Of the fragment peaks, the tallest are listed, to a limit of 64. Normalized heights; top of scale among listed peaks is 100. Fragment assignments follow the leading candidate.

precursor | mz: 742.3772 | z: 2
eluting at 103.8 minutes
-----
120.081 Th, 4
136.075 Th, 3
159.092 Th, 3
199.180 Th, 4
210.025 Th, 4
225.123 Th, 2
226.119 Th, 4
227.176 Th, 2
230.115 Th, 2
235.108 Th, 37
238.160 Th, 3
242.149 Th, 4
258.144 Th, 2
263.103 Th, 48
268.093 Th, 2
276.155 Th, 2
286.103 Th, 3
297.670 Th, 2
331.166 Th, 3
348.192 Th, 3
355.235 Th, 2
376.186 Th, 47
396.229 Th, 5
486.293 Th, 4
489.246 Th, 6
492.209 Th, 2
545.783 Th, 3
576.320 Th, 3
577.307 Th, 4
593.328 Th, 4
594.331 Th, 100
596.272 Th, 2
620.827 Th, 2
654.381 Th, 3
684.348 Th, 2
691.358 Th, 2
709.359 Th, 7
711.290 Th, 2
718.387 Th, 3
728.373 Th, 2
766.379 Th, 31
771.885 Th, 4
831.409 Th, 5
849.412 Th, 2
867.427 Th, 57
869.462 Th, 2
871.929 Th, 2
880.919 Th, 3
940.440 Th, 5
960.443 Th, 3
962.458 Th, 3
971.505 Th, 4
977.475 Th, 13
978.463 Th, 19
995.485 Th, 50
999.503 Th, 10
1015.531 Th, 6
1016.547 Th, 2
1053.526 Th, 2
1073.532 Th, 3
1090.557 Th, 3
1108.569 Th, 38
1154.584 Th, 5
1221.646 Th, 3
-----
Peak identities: 120.081 immonium F, 199.180 int. II-CO, 227.176 int. II, 230.115 int. QT, 235.108 a(2)+, 238.160 y(2)+, 242.149 int. IQ, 263.103 b(2)+, 348.192 a(3)+, 355.235 int. IIQ, 376.186 b(3)+, 396.229 y(4)+, 489.246 y(10)-H2O++, 545.783 y(11)-H2O++, 576.320 y(6)-H2O+, 577.307 y(6)-NH3+, 594.331 y(6)+, 709.359 y(7)+, 766.379 y(8)+, 849.412 y(9)-H2O+, 867.427 y(9)+, 977.475 y(10)-H2O+, 978.463 y(10)-NH3+, 995.485 y(10)+, 1090.557 y(11)-H2O+, 1108.569 y(11)+, 1221.646 y(12)+
Best hit: DFIIQTGDPTGTGR(+6)
P(correct): 99%
Chemical formula: C57[13C]6H100N18O23 | Mass error: -0.8 ppm | Explained intensity: 81% | Bond coverage: 9 of 13 | Order not fixed by the main ion series: D1-F2, P9-T10, G11-T12, G13-R14

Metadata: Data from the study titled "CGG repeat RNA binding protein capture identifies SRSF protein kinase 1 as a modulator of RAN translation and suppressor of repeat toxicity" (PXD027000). The material is from Homo sapiens. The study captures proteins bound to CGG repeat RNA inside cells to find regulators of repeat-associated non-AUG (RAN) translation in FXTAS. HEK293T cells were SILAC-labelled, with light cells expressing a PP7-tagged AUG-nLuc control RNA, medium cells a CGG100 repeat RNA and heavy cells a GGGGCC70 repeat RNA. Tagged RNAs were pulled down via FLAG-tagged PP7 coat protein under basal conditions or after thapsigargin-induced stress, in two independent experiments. Conditions of this sample: strain: HEK293T; material: cells; extract: FLAG pull-down of PP7-tagged RNA. The protease here was trypsin. Instrument and fragmentation method: Orbitrap Fusion, HCD.